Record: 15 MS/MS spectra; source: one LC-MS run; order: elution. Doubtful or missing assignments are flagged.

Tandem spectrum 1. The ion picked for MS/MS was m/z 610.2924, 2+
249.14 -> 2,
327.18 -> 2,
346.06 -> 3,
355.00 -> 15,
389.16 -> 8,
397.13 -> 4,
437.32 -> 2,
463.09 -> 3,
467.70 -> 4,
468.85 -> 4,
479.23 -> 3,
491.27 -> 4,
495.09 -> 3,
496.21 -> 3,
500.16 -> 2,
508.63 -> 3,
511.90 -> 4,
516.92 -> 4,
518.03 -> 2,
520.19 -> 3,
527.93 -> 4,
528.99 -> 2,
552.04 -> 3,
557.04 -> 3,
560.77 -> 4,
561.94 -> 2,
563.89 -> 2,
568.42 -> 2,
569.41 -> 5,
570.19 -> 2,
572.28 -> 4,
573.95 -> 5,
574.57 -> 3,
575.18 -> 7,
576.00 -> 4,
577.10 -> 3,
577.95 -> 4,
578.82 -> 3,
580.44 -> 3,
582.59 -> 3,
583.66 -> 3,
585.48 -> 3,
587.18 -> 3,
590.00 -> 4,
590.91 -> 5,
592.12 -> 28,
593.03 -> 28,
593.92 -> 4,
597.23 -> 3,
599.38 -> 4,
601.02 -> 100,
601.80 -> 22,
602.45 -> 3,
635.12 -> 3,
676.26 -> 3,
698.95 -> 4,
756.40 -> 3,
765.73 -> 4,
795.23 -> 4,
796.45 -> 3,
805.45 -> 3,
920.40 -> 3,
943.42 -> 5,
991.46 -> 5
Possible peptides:
1. QVADETWGANK with an M+1 precursor, 0.85
Matched intensity: 33%
Interpreted peaks:
389.16,y4
397.13,b4-NH3
575.18,y5
601.02,precursor-H2O++
676.26,y6
805.45,y7
920.40,y8
991.46,y9

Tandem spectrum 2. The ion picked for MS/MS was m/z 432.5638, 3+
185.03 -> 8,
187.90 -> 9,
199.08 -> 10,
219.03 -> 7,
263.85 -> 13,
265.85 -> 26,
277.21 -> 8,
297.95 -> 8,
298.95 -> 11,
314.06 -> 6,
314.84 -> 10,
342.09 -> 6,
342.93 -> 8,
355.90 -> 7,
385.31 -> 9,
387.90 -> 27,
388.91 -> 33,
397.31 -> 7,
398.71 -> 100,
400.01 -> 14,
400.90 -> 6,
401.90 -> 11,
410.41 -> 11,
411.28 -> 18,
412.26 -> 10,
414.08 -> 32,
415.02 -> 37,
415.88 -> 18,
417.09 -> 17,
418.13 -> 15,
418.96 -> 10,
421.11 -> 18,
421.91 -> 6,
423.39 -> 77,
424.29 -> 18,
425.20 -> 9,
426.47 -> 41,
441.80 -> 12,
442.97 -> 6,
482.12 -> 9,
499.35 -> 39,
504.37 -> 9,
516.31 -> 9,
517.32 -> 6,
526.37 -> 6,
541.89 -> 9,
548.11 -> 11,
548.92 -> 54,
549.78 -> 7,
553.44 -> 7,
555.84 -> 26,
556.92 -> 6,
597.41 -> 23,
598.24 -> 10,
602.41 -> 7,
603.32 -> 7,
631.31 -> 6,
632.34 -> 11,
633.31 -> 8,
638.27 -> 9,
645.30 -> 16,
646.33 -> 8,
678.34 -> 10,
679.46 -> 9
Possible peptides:
1. TPVDLSEAAHVR with an M+1 precursor, 0.99
Matched intensity: 23%
Interpreted peaks:
199.08,b2
277.21,y5++
385.31,y7++
411.28,y3
426.47,precursor-H2O+++
441.80,y8++
482.12,y4
499.35,y9++
526.37,b5
548.92,y10++
553.44,y5
597.41,y11++

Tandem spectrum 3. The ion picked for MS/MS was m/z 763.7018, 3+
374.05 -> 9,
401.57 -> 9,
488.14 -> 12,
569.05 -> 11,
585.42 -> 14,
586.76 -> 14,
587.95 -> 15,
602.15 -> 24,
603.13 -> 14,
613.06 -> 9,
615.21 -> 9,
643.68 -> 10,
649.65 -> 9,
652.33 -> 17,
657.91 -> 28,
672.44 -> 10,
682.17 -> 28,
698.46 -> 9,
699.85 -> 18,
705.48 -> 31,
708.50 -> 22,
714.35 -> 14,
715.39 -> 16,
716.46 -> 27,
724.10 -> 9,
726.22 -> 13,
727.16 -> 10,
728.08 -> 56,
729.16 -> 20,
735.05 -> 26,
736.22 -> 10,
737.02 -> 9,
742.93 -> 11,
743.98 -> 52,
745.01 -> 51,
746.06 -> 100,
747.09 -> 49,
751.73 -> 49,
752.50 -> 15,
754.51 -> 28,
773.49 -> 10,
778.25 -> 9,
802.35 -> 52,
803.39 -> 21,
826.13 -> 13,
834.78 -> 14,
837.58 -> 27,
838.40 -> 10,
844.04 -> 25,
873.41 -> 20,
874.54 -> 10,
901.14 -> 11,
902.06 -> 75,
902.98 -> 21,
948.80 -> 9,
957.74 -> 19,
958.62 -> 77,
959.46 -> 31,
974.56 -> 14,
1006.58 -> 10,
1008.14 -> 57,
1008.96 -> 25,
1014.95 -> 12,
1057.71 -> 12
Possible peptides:
1. SSVVIEEIQEDEKPVDDNSR with an M+1 precursor, 0.99
Matched intensity: 30%
Interpreted peaks:
587.95,y10++
615.21,b6 or b11++
652.33,y11++
705.48,y6 or y18+++
743.98,b13++
802.35,y7
803.39,y7 isotope
837.58,y14++
902.06,y15++
958.62,y16++
1008.14,y17++
1057.71,y18++ or b19++

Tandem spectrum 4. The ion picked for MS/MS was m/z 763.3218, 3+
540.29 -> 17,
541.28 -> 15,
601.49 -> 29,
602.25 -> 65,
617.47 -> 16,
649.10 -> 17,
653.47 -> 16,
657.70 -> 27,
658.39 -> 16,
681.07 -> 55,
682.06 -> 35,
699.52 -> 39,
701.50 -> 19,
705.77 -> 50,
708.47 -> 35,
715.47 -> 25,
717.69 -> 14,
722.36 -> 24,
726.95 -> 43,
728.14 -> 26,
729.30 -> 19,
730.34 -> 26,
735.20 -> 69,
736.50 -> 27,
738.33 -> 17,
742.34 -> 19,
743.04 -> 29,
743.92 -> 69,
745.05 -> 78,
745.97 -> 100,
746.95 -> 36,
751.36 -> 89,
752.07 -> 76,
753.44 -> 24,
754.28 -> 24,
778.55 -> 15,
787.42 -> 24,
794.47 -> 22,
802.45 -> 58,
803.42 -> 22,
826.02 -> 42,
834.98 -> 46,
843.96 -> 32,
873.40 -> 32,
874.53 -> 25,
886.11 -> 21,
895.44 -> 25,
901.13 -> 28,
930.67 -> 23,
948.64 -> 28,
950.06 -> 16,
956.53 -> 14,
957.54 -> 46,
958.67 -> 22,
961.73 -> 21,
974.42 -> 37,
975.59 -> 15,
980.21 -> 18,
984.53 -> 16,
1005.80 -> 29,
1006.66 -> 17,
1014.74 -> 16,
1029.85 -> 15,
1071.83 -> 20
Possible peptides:
1. EEEENEEDKEMTLEEFEK with an M+1 precursor, 0.50
Interpreted peaks:
681.07,y5
794.47,y6
886.11,y14++
895.44,y7

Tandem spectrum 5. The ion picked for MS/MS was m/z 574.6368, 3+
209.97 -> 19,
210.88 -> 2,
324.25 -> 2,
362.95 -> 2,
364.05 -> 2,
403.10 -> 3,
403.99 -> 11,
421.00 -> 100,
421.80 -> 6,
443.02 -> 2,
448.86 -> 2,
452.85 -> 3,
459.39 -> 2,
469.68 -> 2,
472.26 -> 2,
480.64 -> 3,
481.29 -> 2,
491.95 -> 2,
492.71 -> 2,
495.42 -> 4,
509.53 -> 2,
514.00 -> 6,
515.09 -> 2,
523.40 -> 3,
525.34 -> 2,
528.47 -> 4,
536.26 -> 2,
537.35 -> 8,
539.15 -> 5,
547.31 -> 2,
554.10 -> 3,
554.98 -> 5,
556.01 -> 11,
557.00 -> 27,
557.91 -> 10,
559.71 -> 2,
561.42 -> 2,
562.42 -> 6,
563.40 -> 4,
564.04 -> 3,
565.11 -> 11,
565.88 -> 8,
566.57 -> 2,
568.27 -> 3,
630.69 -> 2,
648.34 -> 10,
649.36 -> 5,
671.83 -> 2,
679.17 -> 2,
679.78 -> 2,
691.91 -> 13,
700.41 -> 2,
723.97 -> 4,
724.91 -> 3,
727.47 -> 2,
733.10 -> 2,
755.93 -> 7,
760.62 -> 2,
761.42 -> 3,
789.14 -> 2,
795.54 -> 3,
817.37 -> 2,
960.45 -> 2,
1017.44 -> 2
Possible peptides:
1. SIYHTLNMLSVDVTK with an M+1 precursor, 0.70
Interpreted peaks:
364.05,b3
480.64,b8++
537.35,b9++
648.34,y6
649.36,y6 isotope
761.42,y7

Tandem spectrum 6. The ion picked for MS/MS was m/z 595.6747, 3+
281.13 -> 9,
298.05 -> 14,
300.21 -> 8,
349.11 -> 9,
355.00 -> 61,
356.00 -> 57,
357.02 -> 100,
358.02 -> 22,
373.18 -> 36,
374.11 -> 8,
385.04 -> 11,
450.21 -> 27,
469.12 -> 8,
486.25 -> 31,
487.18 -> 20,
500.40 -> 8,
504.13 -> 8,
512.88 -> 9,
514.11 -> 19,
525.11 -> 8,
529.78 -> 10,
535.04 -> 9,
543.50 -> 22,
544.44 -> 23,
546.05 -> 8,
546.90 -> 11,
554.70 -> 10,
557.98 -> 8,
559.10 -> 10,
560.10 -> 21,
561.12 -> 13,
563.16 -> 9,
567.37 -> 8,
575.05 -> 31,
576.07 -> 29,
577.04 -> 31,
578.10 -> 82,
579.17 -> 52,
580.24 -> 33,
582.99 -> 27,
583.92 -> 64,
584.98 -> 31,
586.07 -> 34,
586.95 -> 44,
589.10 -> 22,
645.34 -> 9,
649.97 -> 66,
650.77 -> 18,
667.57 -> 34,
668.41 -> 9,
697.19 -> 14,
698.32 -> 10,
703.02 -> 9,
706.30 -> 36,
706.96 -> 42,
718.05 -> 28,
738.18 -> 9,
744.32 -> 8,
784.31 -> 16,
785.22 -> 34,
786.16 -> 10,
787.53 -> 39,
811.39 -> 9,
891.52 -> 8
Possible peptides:
1. TDYGRPPSVLVLLPTR with an M+1 precursor, 0.99
Matched intensity: 15%
Interpreted peaks:
373.18,y3
374.11,y3 isotope
486.25,y4
649.97,b12++
703.02,y13++
706.30,b13++
787.53,b7
811.39,y7

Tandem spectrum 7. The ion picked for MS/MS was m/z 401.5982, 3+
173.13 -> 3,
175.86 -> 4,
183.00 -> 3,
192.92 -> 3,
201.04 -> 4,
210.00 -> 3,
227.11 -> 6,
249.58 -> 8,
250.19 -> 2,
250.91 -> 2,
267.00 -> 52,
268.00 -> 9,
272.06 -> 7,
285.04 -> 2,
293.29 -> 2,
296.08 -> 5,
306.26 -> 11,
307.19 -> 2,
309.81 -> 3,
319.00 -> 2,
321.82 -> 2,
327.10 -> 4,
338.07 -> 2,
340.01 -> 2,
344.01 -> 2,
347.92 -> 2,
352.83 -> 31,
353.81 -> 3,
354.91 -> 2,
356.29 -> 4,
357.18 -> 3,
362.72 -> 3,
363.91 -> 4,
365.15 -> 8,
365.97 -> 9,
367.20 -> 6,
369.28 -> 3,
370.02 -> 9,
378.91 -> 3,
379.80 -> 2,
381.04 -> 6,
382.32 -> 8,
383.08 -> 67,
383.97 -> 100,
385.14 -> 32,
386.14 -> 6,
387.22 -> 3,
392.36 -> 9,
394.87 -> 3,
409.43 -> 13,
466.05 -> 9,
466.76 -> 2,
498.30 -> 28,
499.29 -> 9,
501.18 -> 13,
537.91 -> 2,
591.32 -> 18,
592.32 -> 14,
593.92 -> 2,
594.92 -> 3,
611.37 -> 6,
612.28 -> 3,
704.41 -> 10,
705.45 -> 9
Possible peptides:
1. HLGGLLILLPR with an M+1 precursor, 0.99
Matched intensity: 26%
Interpreted peaks:
272.06,y2
306.26,y5++
352.83,b7++
362.72,y6++
365.15,b4
409.43,b8++
466.05,b9++
498.30,y4
499.29,y4 isotope
591.32,b6
611.37,y5
612.28,y5 isotope
704.41,b7

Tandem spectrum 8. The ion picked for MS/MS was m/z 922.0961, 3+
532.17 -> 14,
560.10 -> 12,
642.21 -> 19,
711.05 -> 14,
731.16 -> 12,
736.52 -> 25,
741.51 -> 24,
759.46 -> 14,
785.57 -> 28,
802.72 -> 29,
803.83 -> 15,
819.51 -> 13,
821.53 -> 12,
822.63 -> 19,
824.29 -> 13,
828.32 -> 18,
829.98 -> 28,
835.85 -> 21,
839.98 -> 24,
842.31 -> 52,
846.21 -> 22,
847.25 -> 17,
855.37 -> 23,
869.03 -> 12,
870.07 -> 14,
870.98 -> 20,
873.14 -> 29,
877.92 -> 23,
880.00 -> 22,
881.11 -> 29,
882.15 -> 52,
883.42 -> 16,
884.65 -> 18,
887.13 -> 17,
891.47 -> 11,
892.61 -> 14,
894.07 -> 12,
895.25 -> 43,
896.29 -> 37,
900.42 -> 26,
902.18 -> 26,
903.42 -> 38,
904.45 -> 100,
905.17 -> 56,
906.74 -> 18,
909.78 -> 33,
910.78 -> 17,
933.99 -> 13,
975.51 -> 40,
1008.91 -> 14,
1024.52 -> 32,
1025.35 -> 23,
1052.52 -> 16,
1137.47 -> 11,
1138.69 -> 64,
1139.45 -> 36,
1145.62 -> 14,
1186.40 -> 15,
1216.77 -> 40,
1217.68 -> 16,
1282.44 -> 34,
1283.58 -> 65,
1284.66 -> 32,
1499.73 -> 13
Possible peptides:
1. SLMGVDIVSVASGC(cam)TAC(cam)HC(cam)VALGADGR with an M+1 precursor, 0.55
Interpreted peaks:
759.46,y22+++
802.72,y15++
846.21,y16++ or b17-H2O++
855.37,y25+++ or b17++
882.15,y17++
900.42,y9-H2O
1024.52,y20++
1138.69,y22++
1216.77,y24++ or b13
1282.44,y25++

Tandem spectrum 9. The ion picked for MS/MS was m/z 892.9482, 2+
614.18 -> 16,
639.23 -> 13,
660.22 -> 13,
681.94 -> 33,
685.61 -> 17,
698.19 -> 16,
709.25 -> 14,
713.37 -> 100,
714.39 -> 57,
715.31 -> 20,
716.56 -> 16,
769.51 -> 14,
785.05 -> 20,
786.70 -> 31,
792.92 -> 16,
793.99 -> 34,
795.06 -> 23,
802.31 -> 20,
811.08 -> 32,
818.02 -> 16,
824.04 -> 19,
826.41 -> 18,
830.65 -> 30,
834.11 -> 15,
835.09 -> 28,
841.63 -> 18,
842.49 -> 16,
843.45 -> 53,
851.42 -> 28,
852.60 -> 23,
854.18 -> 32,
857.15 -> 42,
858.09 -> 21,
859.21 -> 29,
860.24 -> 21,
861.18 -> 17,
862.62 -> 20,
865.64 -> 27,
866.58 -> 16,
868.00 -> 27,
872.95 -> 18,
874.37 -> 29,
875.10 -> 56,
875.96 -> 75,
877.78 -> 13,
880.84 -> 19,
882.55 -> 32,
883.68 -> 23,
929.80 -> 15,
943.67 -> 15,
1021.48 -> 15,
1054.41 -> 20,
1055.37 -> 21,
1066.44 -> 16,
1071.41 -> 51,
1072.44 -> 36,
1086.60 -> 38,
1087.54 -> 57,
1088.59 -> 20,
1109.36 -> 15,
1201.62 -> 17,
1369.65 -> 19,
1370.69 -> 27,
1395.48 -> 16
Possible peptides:
1. GESFYNPYIPQVLEK with an M+1 precursor, 0.45
Interpreted peaks:
698.19,b6
713.37,y6
714.39,y6 isotope
826.41,y7
1054.41,b9-NH3
1071.41,b9
1072.44,b9 isotope
1086.60,y9
1395.48,b12

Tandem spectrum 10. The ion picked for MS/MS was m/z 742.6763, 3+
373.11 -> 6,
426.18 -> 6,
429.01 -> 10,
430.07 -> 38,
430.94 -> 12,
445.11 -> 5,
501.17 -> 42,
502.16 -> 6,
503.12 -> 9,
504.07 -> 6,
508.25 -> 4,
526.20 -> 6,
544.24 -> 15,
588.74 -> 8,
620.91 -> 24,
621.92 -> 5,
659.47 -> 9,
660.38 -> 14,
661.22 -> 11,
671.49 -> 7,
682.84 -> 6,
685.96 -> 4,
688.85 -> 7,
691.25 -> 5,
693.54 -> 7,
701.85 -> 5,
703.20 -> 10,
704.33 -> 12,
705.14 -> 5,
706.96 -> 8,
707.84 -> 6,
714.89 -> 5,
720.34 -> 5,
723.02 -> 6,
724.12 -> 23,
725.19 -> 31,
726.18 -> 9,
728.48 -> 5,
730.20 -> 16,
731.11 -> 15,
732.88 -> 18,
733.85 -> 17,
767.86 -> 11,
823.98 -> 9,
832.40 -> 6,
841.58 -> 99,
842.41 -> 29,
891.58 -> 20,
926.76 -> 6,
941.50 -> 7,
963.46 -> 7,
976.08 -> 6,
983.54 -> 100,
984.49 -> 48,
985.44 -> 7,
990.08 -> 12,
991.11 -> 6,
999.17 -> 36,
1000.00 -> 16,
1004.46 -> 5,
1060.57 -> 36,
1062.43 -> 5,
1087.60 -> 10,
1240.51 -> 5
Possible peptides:
1. DLDTVFENDFHNPTFSAGAK with an M+1 precursor, 0.99
Matched intensity: 26%
Interpreted peaks:
445.11,b4
526.20,b5-H2O
544.24,b5
691.25,b6
703.20,y13++
704.33,y19+++
724.12,b12++
767.86,y14++
841.58,y15++
941.50,y17++
976.08,b17++
990.08,y18-H2O++
999.17,y18++
1004.46,b18++

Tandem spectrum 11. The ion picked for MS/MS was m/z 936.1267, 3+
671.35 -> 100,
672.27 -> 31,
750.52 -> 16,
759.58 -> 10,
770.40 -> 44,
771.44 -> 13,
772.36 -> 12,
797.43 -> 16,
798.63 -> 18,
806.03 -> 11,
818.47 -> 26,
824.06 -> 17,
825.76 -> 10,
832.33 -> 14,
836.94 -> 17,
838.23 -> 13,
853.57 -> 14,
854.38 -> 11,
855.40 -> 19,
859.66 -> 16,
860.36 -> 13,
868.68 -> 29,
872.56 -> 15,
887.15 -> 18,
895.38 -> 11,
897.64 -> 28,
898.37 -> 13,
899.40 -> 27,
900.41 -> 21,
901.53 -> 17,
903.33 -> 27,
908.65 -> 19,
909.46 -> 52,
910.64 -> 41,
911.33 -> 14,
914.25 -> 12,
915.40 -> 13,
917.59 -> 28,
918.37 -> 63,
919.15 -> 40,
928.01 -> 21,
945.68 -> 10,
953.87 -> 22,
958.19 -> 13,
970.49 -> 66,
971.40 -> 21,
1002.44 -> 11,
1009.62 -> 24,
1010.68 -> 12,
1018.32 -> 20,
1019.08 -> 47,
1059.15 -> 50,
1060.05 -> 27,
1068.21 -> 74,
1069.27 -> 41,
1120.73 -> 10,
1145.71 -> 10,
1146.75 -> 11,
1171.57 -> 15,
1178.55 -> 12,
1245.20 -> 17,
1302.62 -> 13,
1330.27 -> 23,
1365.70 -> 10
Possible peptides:
1. NDEEDAKEELYSLVTVAEVPQEGLK with an M+1 precursor, 0.90
Matched intensity: 46%
Interpreted peaks:
671.35,y6
672.27,y6 isotope
770.40,y7
771.44,y7 isotope
818.47,b14++
899.40,y8
903.33,a8
909.46,b16-H2O++
914.25,b8-NH3
918.37,b16++
953.87,b17++
970.49,y9
971.40,y9 isotope
1002.44,y18++
1018.32,b18++
1059.15,b19-H2O++
1068.21,b19++
1245.20,b22++
1330.27,b24++

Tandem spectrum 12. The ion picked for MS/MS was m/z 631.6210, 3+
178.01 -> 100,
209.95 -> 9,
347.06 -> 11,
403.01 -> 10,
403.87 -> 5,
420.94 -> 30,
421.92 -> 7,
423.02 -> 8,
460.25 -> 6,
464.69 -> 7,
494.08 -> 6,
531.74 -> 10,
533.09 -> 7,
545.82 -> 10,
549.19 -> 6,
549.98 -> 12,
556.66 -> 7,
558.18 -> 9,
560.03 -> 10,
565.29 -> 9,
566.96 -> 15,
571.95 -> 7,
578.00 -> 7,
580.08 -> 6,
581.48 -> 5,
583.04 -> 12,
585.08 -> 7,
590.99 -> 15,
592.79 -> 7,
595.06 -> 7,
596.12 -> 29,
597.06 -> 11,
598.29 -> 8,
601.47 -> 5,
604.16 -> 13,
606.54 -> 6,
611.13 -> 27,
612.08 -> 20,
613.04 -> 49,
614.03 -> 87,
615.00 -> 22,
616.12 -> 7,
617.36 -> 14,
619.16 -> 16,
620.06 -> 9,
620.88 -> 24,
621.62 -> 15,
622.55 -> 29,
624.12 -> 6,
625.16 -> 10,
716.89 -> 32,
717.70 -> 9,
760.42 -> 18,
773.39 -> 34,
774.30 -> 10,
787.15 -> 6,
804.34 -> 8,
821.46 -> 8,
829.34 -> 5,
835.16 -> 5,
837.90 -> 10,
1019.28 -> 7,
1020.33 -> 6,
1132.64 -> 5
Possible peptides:
1. TMEMM(ox)YTDITQALEAK with an M+1 precursor, 0.35
2. TMEM(ox)MYTDITQALEAK with an M+1 precursor, 0.30
3. TM(ox)EMMYTDITQALEAK with an M+1 precursor, 0.20
The peaks do not settle the modification site.
Interpreted peaks, taking the likeliest candidate:
347.06,y3
460.25,y4
566.96,b9++
617.36,b10++
716.89,b12++
760.42,y7
773.39,b13++
821.46,y14-H2O++
837.90,b14++
1019.28,b8
1020.33,b8 isotope

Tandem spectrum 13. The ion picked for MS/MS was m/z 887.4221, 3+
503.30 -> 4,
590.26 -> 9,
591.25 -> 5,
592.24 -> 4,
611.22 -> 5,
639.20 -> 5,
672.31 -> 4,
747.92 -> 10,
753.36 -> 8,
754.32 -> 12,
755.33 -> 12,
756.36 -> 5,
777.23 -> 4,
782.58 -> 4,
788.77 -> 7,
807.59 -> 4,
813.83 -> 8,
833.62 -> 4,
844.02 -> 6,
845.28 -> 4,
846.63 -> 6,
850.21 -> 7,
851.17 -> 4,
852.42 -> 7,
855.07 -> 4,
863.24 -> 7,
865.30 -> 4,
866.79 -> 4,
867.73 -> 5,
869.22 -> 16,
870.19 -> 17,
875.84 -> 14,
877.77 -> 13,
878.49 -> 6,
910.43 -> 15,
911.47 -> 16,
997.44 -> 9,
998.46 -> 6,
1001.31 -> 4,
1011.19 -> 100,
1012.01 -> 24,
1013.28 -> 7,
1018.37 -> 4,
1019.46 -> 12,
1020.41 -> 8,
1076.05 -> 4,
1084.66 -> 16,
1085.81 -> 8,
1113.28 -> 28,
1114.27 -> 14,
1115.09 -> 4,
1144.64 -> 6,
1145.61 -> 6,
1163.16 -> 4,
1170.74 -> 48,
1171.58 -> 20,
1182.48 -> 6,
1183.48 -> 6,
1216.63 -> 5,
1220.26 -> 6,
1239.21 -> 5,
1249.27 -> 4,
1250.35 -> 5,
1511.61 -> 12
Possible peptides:
1. YGVDGFPTLMLFDHGVPTEYTGSR with an M+1 precursor, 0.85
Matched intensity: 36%
Interpreted peaks:
639.20,b6
875.84,b16++
910.43,y8
1011.19,y18++
1084.66,y19++
1113.28,y20++
1170.74,y21++
1220.26,y22++

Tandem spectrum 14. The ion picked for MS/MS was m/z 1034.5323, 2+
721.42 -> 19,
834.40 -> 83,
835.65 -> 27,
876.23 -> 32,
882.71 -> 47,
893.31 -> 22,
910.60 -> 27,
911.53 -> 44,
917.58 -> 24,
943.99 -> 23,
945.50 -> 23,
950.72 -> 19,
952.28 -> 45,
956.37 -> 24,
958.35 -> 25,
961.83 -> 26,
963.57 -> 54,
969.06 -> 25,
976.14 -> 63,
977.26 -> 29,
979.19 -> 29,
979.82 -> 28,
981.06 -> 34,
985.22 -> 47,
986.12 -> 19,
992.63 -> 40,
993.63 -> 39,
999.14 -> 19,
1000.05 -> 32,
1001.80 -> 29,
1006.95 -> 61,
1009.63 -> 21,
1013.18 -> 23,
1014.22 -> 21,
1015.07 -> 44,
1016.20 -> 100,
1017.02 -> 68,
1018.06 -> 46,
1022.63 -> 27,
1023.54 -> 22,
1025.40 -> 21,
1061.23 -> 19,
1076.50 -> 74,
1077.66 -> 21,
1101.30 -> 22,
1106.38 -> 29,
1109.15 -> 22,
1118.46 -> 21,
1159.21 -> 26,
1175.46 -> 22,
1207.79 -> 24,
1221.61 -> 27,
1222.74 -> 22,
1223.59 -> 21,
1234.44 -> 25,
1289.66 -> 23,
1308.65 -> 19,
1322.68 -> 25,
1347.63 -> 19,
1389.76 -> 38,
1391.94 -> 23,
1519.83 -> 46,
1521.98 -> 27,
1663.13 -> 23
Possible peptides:
1. GQYSLQDTVLELEFQGIK, 0.90
Error: -1.2 ppm
Matched intensity: 24%
Cleavage: one end was not made by the enzyme
Interpreted peaks:
721.42,y6
834.40,y7
893.31,b8
945.50,y8-H2O
963.57,y8
992.63,b9
1025.40,precursor-H2O++
1076.50,y9
1077.66,y9 isotope
1175.46,y10
1234.44,b11
1347.63,b12
1391.94,y12
1519.83,y13

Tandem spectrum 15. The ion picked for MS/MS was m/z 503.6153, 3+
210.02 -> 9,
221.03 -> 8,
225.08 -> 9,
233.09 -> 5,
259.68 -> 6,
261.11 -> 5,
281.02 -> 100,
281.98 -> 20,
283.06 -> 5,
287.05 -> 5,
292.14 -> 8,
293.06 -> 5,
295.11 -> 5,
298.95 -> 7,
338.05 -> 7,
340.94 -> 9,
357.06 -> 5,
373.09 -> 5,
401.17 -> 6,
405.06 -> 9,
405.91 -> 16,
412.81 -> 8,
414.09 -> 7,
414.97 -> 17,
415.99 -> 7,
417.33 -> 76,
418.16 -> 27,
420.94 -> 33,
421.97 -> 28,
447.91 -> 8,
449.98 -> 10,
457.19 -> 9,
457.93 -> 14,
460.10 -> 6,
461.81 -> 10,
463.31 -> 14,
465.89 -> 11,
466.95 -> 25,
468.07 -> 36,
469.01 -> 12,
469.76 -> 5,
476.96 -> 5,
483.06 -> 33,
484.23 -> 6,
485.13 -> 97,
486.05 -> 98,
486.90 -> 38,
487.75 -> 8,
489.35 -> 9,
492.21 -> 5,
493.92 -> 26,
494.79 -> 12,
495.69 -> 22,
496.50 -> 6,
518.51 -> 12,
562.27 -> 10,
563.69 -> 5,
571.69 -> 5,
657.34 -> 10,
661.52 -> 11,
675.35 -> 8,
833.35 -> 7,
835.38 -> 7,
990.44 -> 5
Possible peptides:
1. SVDFLIPFAPFVR with an M+1 precursor, 0.75
Interpreted peaks:
259.68,y4++
417.33,y7++
420.94,y3
495.69,b9++
518.51,y4
562.27,b5
657.34,b6-H2O
661.52,y11++
675.35,b6
833.35,y7
990.44,b9

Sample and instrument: Protein cleavage by trypsin. Fragmentation used: CID. Low-resolution MS/MS; allow 0.5 m/z on fragment masses.